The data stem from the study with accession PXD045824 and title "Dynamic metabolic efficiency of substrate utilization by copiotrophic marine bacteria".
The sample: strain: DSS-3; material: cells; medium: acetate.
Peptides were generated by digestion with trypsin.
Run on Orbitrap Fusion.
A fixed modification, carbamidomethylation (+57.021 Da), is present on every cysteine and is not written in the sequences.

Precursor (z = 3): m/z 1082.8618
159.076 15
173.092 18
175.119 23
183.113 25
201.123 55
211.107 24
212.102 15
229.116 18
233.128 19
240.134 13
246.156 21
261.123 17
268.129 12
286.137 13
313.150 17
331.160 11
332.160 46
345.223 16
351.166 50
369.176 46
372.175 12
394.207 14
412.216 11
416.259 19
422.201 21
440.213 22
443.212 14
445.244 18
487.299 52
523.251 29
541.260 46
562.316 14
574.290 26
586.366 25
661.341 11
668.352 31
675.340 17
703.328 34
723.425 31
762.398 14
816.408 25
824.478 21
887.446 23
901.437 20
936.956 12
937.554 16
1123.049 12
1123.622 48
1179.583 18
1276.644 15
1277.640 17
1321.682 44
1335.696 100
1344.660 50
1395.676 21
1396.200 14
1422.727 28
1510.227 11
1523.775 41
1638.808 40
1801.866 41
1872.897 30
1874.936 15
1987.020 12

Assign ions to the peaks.
175.119 = y1+, 246.156 = y2+, 345.223 = y3+, 416.259 = y4+, 487.299 = y5+, 586.366 = y6+, 723.425 = y7+, 824.478 = y8+, 937.554 = y9+, 1123.622 = y11+, 562.316 = y11++, 1335.696 = y13+, 668.352 = y13++, 1422.727 = y14+, 1523.775 = y15+, 762.398 = y15++, 1638.808 = y16+, 1801.866 = y17+, 901.437 = y17++, 1872.897 = y18+, 936.956 = y18++, 1344.660 = y25++, 229.116 = b2+, 286.137 = b3+, 211.107 = b2-H2O+, 268.129 = b3-H2O+, 369.176 = b4-H2O+, 440.213 = b5-H2O+, 541.260 = b6-H2O+, 201.123 = a2+, 159.076 = internal GT, 173.092 = internal TA, 233.128 = internal PY-CO, 261.123 = internal PY, 331.160 = internal GTAT, 332.160 = internal PYA, 372.175 = internal LEE, 443.212 = internal ALEE, 445.244 = internal PYAL, 574.290 = internal PYALE, 703.328 = internal PYALEE

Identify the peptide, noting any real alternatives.
  EVGTATPYALEELAYDTSPDGELTHVAAVAR 99%

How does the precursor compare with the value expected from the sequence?
The m/z should be 1082.8649 in theory, so the error is -2.8 ppm.

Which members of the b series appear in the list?
b2 and b3.

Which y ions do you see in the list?
y1, y2, y3, y4, y5, y6, y7, y8, y9, y11, y13, y14, y15, y16, y17, y18 and y25.